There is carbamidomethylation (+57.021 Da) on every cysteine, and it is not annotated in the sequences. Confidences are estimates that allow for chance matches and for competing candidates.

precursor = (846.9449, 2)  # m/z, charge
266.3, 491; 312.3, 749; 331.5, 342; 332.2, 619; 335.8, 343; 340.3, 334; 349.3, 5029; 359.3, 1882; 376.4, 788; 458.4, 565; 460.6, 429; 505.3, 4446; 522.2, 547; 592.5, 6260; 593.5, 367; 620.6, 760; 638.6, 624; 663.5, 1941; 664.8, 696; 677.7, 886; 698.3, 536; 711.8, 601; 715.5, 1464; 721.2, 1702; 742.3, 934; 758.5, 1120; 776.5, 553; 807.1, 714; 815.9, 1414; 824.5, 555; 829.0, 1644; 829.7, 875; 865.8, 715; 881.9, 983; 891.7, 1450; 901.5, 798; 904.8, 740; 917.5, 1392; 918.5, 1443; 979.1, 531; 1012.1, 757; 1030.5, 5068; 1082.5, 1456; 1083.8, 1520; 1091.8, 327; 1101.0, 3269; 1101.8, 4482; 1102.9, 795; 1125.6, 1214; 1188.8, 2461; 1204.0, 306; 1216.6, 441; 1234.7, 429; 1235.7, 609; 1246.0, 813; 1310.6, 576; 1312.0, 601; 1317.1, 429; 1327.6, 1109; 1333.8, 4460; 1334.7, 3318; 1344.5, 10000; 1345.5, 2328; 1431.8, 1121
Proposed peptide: (+26.02)-LGYVSRYHVKDSSR
Chance of being right: 35%
Close rivals: none close
Observed mass: 1691.875 Da
Marked peaks: 349.3 y3, 592.5 y5, 593.5 y5 isotope, 865.8 b7, 1083.8 b9-H2O, 1101.8 b9, 1102.9 b9 isotope, 1216.6 y10-H2O, 1234.7 y10, 1333.8 y11, 1334.7 y11 isotope, 1431.8 b12

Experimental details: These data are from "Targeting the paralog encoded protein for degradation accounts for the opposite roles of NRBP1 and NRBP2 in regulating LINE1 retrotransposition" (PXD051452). The biological material was derived from Homo sapiens. The sample: strain: MCF-7; material: cells; extract: immunoprecipitate, in-gel trypsin digest. enzyme=trypsin. Fragment masses are of low resolution, good to about 0.5 m/z.